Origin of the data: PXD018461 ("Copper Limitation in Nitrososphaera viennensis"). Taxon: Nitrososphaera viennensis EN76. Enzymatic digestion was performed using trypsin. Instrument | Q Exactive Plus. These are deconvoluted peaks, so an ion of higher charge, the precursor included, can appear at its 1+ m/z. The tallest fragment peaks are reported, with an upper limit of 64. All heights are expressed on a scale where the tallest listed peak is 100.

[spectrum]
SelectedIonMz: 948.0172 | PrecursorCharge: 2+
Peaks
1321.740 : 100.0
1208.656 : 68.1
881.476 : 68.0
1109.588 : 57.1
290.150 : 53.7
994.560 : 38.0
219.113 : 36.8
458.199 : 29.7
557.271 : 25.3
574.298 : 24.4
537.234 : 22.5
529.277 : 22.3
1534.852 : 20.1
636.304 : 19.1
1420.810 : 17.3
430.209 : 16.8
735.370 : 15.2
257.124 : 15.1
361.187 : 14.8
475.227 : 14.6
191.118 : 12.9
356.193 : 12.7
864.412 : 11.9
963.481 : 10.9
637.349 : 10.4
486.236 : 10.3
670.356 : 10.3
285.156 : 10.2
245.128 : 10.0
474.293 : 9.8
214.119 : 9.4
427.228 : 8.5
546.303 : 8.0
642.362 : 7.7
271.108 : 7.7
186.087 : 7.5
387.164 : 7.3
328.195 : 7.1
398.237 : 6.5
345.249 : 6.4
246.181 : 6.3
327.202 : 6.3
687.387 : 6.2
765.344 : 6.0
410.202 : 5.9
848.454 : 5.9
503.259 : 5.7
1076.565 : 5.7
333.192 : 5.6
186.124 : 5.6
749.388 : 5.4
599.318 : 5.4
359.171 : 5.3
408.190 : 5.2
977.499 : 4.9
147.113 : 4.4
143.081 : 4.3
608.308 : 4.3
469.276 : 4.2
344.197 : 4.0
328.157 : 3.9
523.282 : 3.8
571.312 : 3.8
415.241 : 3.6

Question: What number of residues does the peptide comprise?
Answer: 17 residues.

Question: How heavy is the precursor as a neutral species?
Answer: First m/z − 1.00728, then × 2: 1894.020 Da.

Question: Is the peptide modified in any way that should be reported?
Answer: No, there is none to report.

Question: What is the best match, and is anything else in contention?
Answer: FAAANVLVDLPFYEVVK [high, 99%]

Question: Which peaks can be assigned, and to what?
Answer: 1321.74 -> y11, 1208.66 -> y10, 881.48 -> y7, 1109.59 -> y9, 290.15 -> b3, 994.56 -> y8, 219.11 -> b2, 458.20 -> b5-17, 557.27 -> b6-17, 574.30 -> b6, 537.23 -> PFYE internal, 1534.85 -> y13, 636.30 -> PFYEV internal, 1420.81 -> y12, 735.37 -> PFYEVV internal, 257.12 -> AAN internal, 361.19 -> b4, 475.23 -> b5, 191.12 -> a2, 356.19 -> AANV internal, 670.36 -> b7-17, 285.16 -> ANV internal, 245.13 -> PF internal, 474.29 -> y4, 214.12 -> NV internal, 546.30 -> a6, 186.09 -> AN internal, 398.24 -> ANVL internal, 345.25 -> y3, 246.18 -> y2, 327.20 -> NVL internal, 687.39 -> b7, 333.19 -> a4, 186.12 -> NV-28 internal, 408.19 -> PFY internal, 147.11 -> y1, 143.08 -> AA internal

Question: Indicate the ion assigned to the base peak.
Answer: At m/z 1321.740: y11, corresponding to the last 11 residues (LVDLPFYEVVK), charge 1+.

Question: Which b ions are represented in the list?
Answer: b2, b3, b4, b5, b6 and b7.